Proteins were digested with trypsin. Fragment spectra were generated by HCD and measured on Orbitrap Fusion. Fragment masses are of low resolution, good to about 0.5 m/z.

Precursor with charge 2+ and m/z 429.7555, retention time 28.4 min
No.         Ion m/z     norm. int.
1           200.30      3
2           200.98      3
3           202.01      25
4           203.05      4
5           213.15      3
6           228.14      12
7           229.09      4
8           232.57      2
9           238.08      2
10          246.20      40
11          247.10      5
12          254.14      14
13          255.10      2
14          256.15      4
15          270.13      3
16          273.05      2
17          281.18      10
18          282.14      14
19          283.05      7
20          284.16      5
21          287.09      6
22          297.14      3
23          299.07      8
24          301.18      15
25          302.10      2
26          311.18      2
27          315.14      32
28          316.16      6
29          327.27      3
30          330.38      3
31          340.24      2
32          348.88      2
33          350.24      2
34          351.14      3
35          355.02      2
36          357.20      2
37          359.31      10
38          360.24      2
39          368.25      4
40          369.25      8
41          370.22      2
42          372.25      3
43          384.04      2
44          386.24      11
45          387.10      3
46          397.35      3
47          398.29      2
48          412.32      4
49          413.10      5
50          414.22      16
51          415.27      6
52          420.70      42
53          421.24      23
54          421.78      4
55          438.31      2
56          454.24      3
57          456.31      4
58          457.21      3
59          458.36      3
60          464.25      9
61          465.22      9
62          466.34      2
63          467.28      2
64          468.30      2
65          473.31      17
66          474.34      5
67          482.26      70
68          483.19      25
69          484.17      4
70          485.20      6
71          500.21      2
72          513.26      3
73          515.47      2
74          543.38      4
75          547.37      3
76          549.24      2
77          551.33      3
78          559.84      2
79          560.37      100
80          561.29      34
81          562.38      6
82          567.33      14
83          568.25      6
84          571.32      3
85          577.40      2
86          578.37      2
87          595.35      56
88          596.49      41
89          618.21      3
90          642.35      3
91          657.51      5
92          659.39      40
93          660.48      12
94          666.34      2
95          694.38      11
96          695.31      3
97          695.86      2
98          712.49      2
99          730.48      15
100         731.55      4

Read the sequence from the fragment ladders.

The precursor m/z of 429.7555 at charge 2+ translates to a neutral mass of 857.496 Da.

y ladder from the C-terminus, baseline water + proton = 19.018:
y2 246.20: +227.18 = a gap that fits A + R, or K/Q + V, or L/I + N (order open)
y3 359.31: +113.11 = L/I
y4 473.31: +114.00 = N
y5 560.37: +87.06 = S
y6 659.39: +99.02 = V
y7 730.48: +71.09 = A
The whole peptide (MH+) lies 128.02 above the last y ion, matching K/Q

Partial sequence: (K/Q)AVSNL{227.18}. I and L are not distinguished.

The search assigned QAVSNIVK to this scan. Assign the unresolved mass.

227.18 = VK (calculated 227.163)
Whole peptide: calculated 857.497 Da, measured 857.496.

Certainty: 0.99
Peak annotations: 246.20 y2, 281.18 b3-H2O, 282.14 b3-NH3, 359.31 y3, 360.24 y3 isotope, 368.25 b4-H2O, 386.24 b4, 387.10 b4 isotope, 420.70 parent-H2O 2+, 456.31 y4-NH3, 473.31 y4, 474.34 y4 isotope, 482.26 b5-H2O, 483.19 b5-H2O isotope, 543.38 y5-NH3, 560.37 y5, 561.29 y5 isotope, 595.35 b6-H2O, 659.39 y6, 660.48 y6 isotope, 694.38 b7-H2O, 730.48 y7, 731.55 y7 isotope